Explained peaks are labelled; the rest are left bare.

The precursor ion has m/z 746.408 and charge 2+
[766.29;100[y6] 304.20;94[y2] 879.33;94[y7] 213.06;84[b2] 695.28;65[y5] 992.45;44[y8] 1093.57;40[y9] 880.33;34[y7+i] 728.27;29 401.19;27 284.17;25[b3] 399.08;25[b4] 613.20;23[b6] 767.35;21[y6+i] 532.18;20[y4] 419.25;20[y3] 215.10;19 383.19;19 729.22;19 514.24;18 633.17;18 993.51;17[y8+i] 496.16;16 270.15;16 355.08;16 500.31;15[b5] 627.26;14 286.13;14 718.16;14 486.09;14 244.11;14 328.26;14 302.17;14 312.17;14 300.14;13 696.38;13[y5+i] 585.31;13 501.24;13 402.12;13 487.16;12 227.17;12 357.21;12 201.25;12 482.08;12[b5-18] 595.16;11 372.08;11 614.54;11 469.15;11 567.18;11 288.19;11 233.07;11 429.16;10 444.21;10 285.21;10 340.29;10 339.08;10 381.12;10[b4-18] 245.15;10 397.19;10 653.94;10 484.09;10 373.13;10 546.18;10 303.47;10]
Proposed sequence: VLADTLLAYLDER [99%]
Calculated mass: 1490.7981 Da | Bond coverage: 10 of 12 | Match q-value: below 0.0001 | Source protein: Polyketide synthase PksM (pksM, P40872) | Residues whose order the peaks leave open: V1-L2, E12-R13

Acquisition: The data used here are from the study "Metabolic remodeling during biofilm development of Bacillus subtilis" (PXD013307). In terms of species, the sample is from Bacillus subtilis subsp. subtilis NCIB 3610 = ATCC 6051 = DSM 10. For digestion, trypsin was used. Fragmentation: HCD. Fragments were measured at unit resolution, so match them within 0.5 m/z.